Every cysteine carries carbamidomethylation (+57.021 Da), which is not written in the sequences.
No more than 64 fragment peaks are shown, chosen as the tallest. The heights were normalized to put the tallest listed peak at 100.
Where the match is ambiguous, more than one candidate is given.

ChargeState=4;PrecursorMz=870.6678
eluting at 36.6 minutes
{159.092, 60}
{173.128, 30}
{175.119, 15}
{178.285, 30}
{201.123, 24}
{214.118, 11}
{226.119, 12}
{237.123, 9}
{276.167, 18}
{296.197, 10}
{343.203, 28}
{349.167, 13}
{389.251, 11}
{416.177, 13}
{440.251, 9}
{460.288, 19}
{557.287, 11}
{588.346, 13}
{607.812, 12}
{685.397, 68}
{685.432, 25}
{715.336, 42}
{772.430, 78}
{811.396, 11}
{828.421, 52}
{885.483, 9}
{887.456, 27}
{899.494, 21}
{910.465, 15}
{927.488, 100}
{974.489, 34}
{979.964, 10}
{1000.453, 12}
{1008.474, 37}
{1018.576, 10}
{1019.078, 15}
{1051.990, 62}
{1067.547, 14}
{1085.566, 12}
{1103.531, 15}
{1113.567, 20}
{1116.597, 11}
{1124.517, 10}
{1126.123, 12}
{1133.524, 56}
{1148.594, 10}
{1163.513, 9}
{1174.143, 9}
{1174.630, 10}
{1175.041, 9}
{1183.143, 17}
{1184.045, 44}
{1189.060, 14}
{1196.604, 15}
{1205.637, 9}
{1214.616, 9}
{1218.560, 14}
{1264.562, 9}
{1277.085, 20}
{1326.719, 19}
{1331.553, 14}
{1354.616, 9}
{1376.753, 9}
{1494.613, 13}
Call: QLSRDDIVWTYSGVRPLCDDESDSPQAITR
Posterior probability: 0.99
Precursor mass error: -0.1 ppm | Share of listed intensity explained: 77% | Cleavages seen: 19 of 29 | Protein's organism: Escherichia coli | Order not shown by the fragments: Q1-D6, V14-D19
Assigned peaks:
175.12	y1
276.17	y2
389.25	y3
460.29	y4
588.35	y5
685.40	y6
343.20	y6^2
772.43	y7
887.46	y8
974.49	y9
1103.53	y10
1218.56	y11
979.96	y17^2
1008.47	y18^2
1051.99	y19^2
1133.52	y20^2
1184.05	y21^2
1277.09	y22^2
715.34	b6
828.42	b7
927.49	b8
1113.57	b9
557.29	b9^2
1214.62	b10
607.81	b10^2
1189.06	b20^2
1354.62	b23^2
1124.52	y20-18^2
1175.04	y21-18^2
349.17	b6-18^2
811.40	b7-17
910.47	b8-17
1196.60	b10-18
899.49	a8
1085.57	a9
173.13	int(LS-28)
201.12	int(LS)
226.12	int(PQ)
159.09	Imm-W

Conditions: The sample comes from Escherichia coli. Sample conditions: run type: fraction series; strain: K12; material: affinity pull-down eluate from cell lysate; genotype: SPA-tagged nusG; treatment: anti-FLAG pull-down, bait NusG; extract: sulfo-SDA crosslinked tryptic peptides, peptide size exclusion fraction; fraction: SEC fraction 06. enzyme=trypsin. Analysis was carried out on Orbitrap Fusion Lumos.